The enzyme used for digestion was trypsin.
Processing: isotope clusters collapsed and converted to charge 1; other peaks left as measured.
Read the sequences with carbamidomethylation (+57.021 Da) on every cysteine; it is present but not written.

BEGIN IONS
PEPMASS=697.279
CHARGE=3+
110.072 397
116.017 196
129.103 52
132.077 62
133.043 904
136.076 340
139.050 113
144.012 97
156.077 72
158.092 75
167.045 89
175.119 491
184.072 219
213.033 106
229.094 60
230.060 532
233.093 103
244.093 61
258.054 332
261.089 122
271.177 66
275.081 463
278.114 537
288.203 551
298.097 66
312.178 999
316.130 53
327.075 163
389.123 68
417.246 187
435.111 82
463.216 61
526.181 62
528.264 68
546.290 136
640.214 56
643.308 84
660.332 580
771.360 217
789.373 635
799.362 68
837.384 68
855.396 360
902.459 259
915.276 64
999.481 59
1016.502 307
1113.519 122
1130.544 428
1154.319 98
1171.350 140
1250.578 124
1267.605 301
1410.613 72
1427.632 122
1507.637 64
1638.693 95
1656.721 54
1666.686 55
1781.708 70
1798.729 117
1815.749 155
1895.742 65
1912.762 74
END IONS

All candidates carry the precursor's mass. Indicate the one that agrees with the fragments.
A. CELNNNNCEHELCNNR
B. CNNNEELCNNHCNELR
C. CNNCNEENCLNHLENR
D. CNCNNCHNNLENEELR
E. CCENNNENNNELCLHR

The answer is D. The number of matched b and y ions is 1 for A, 6 for B, 6 for C, 14 for D and 3 for E.

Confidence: very high
Peak identities:
ion	m/z
a1	133.043
y6	789.373
y5	660.332
y2	288.203
y1	175.119
b2	275.081
y9	1130.544
imm. H	110.072
b2-NH3	258.054
y8	1016.502
y10	1267.605
y7	902.459
y6-H2O	771.360
y3	417.246
y14	1815.749
b9-NH3	1171.350
y4	546.290
y10-NH3	1250.578
y9-NH3	1113.519
y11	1427.632
y14-NH3	1798.729
y13-NH3	1638.693
y5-NH3	643.308
b3	435.111
y1-NH3	158.092
y15-NH3	1912.762
y11-NH3	1410.613
int NCN	389.123
int CH	298.097
y2-NH3	271.177
int NNCH	526.181
int EN	244.093
int NN	229.094
y8-NH3	999.481